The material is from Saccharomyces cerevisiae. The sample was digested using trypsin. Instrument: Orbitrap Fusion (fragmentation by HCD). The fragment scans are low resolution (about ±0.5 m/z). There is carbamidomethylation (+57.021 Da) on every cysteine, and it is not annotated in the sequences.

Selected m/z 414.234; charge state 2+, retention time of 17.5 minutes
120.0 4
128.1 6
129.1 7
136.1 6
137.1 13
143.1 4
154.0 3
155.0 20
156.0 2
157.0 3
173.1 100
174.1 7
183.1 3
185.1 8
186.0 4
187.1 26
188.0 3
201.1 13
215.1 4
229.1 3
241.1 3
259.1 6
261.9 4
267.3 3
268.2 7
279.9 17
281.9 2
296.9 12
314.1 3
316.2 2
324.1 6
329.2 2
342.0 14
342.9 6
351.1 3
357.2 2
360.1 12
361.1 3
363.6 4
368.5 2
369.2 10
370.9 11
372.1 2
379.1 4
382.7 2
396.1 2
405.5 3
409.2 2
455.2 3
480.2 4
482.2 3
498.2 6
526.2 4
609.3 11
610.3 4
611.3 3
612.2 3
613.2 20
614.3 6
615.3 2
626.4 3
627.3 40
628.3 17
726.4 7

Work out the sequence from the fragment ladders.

Precursor m/z 414.234, charge 2+, neutral mass 826.453 Da.

The y series is read from the C-terminus and starts from water plus a proton (19.018):
y? 155.0: +136.0 = a gap that this step does not resolve
y? 268.2: +113.2 = L/I
y? 369.2: +101.0 = T
y? 498.2: +129.0 = E
y? 627.3: +129.1 = E
y? 726.4: +99.1 = V
Spacing between the final y ion and MH+: 101.1 = T

Together the steps give TVEETL[gap 136.0], with each open stretch written as its mass. Any L could be I.

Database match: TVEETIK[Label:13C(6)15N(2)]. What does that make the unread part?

The gap of 136.0 is K[Label:13C(6)15N(2)], calculated 136.109.
The whole peptide comes to 826.453 Da, against 826.453 measured.

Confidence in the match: 99%
Fragment ions: 155.0: y_1, 268.2: y_2, 369.2: y_3, 498.2: y_4, 627.3: y_5, 726.4: y_6, 201.1: b_2, 137.1: y_1-H2O, 609.3: y_5-H2O, 183.1: b_2-H2O, 173.1: a_2, 628.3: y_5 13C